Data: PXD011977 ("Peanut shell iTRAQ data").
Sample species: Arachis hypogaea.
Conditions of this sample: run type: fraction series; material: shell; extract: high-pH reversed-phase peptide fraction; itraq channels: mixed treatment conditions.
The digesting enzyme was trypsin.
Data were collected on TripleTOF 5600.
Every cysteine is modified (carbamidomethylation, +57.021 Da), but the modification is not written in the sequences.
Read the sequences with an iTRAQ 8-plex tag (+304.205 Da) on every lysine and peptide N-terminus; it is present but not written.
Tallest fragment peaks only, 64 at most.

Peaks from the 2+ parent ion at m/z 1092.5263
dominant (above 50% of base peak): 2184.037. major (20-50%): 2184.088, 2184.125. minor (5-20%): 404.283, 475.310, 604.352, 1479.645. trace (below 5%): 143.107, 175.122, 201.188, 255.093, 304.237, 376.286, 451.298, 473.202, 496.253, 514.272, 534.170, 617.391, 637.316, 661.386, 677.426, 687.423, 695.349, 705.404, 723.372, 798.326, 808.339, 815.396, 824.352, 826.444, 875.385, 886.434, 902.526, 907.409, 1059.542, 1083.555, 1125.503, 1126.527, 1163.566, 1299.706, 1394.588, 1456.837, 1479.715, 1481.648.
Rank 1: VAETPQETAEEAQSYAR
Conf.: near certain, 99%
Formula: C85[13C]7H146N25[15N]O35
Precursor error: -12.3 ppm
Share of listed intensity explained: 53%
Bond coverage: 8 of 16
Taxon: Arachis hypogaea
Stretches of unproven order: P5-E7, T8-E11, A12-Q13, S14-A16
What each peak is: 175.122 [y1 +R], 496.253 [y4 +SYA], 695.349 [y6 +AQ], 1125.503 [y10], 1479.645 [y13 +PQE], 404.283 [b1 +V], 475.310 [b2 +A], 604.352 [b3 +E], 705.404 [b4 +T], 1059.542 [b7 +PQE], 376.286 [a1], 1083.555 [precursor-H2O++], 2184.037 [precursor]